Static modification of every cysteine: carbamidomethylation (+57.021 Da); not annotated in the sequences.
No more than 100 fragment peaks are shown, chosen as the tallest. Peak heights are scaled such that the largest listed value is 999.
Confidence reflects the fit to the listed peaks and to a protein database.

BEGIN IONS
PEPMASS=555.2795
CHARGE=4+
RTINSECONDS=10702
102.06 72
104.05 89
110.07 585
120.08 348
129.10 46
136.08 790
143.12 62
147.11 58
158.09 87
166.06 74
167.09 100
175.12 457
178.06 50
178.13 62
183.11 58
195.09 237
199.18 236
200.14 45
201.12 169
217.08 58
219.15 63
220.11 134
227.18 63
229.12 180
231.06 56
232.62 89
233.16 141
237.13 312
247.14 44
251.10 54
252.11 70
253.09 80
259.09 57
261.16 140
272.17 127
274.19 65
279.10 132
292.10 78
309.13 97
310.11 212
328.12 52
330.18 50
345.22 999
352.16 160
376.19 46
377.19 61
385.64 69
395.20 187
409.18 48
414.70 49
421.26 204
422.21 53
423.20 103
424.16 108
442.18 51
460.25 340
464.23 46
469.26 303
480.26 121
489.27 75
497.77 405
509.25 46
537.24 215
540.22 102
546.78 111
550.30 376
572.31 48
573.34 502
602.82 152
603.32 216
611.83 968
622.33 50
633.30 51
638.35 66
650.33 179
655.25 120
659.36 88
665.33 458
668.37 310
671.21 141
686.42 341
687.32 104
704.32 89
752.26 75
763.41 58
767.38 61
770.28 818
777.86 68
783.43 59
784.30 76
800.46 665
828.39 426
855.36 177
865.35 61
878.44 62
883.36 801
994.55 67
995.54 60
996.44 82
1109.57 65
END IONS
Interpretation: VHN[Deamidated]GMDDLILDGHNILDGLR (prob. 0.99)
Modified residues: deamidation on N3; Chemical formula: C94H152N28O32S; Monoisotopic mass: 2217.0848 Da; Mass error: +1.8 ppm; Bonds covered: 17 of 19; From protein: Golgi SNAP receptor complex member 2 (GOSR2, O14653); Position in protein: 133-152; Measured neutral mass: 2217.089 Da; Stretches of unproven order: V1-H2, G18-L19
Fragment assignments: imm M (104.05); imm H (110.07); y1-17 (158.09); int(GH-28) (167.09); y1 (175.12); int(GH) (195.09); int(LI-28) (199.18); int(DL-28) (201.12); int(LI) (227.18); int(DL) (229.12); int(DD) (231.06); b2 (237.13); int(HN) (252.11); int(HN[Deamidated]) (253.09); int(GHN) (309.13); int(HN[Deamidated]G) (310.11); y3 (345.22); b3 (352.16); b7(2+) (385.64); b4 (409.18); int(GHNI) (422.21); int(LDGH) (423.20); int(DGHN) (424.16); b8(2+) (442.18); y4 (460.25); y8(2+) (469.26); y9(2+) (497.77); b5 (540.22); y10-17(2+) (546.78); y5 (573.34); y11-18(2+) (602.82); y11-17(2+) (603.32); y11(2+) (611.83); b6 (655.25); y12(2+) (668.37); y6 (686.42); b7 (770.28); y7-17 (783.43); y7 (800.46); a8 (855.36); b8-18 (865.35); b8 (883.36); y9 (994.55); b9 (996.44); y10 (1109.57)

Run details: Sample: Homo sapiens. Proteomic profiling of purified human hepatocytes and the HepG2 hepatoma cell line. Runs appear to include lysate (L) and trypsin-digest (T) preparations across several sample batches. Sample conditions: method: Q Exactive, LC-MS/MS. Proteolysis: trypsin. Fragmentation technique: HCD.